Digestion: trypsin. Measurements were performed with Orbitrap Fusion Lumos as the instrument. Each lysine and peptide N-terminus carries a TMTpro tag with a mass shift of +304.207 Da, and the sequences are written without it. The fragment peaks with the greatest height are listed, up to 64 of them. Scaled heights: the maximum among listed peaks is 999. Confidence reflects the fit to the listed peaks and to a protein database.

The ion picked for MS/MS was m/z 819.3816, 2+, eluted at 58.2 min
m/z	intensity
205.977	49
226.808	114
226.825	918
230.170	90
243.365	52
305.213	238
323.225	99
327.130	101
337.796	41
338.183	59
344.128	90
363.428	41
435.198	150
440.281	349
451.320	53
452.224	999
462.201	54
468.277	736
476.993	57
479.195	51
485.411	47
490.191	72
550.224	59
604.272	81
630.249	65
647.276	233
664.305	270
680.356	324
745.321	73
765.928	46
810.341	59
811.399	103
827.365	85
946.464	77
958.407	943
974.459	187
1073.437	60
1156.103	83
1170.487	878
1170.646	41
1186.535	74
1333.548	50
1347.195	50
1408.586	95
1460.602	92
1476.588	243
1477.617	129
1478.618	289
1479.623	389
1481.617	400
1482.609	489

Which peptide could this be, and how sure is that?
YPDMYPDNYR - 0.99

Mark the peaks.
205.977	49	?
226.808	114	?
226.825	918	?
230.170	90	?
243.365	52	?
305.213	238	tag ion
323.225	99	?
327.130	101	internal-PDN
337.796	41	?
338.183	59	y2
344.128	90	internal-PDM
363.428	41	?
435.198	150	y3-NH3
440.281	349	a1
451.320	53	?
452.224	999	y3
462.201	54	?
468.277	736	b1
476.993	57	?
479.195	51	?
485.411	47	?
490.191	72	internal-YPDN
550.224	59	y4-NH3
604.272	81	?
630.249	65	?
647.276	233	y5-NH3
664.305	270	y5
680.356	324	b3
745.321	73	?
765.928	46	?
810.341	59	y6-NH3
811.399	103	b4
827.365	85	y6
946.464	77	a5
958.407	943	y7
974.459	187	b5
1073.437	60	y8
1156.103	83	?
1170.487	878	y9
1170.646	41	?
1186.535	74	b7
1333.548	50	?
1347.195	50	?
1408.586	95	?
1460.602	92	?
1476.588	243	?
1477.617	129	?
1478.618	289	?
1479.623	389	?
1481.617	400	?
1482.609	489	?

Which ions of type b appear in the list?
b1, b3, b4, b5 and b7.

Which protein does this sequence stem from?
Pantothenate synthetase (panC, Q6MHI2), residues 93 to 102.